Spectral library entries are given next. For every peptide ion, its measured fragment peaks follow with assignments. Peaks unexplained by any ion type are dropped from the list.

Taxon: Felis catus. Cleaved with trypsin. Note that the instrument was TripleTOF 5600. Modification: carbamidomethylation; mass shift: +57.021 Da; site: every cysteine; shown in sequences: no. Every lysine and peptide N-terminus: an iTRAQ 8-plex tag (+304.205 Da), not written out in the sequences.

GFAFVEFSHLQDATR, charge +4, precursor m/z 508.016
BEGIN PEAKS
580.346 = 100.0 (b3)
362.236 = 96.9 (b1)
481.304 = 89.4 (a2)
703.375 = 57.7 (y6)
110.071 = 56.4 (immonium H)
175.118 = 45.6 (y1)
590.288 = 45.0 (y5)
347.207 = 37.3 (y3)
462.232 = 35.6 (y4)
727.404 = 27.5 (b4)
305.216 = 26.3 (cleaved tag)
927.481 = 23.2 (y8)
840.441 = 20.2 (y7)
END PEAKS
Assignment confidence: confident, 99%

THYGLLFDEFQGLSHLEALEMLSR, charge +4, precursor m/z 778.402
BEGIN PEAKS
763.405 = 100.0 (b4)
110.071 = 75.6 (immonium H)
136.077 = 56.6 (immonium Y)
406.254 = 53.8 (b1)
876.479 = 49.6 (b5)
848.497 = 47.9 (a5)
948.492 = 47.0 (y8)
1285.677 = 46.4 (y11)
1061.563 = 42.0 (y9)
1061.514 = 31.9 (y18++)
543.318 = 28.6 (b2)
706.380 = 26.9 (b3)
819.422 = 26.9 (b11-H2O++)
819.445 = 26.0 (y7)
506.278 = 23.4 (y4)
1380.691 = 23.1 (b9)
392.144 = 21.9 (int(FDE))
635.310 = 20.2 (y5)
263.104 = 18.5 (int(FD))
1455.772 = 17.6 (y13)
375.237 = 16.7 (y3)
221.093 = 14.5 (int(YG))
678.383 = 14.3 (a3)
1198.632 = 14.3 (y10)
END PEAKS
Assignment confidence: confident, 99%

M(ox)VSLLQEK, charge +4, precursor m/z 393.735
BEGIN PEAKS
452.244 = 100.0 (b1)
451.313 = 58.1 (y1)
638.342 = 32.7 (b3)
580.356 = 24.5 (y2)
733.421 = 12.2 (b4-H2O)
101.071 = 11.8 (immonium Q)
END PEAKS
Assignment confidence: confident, 99%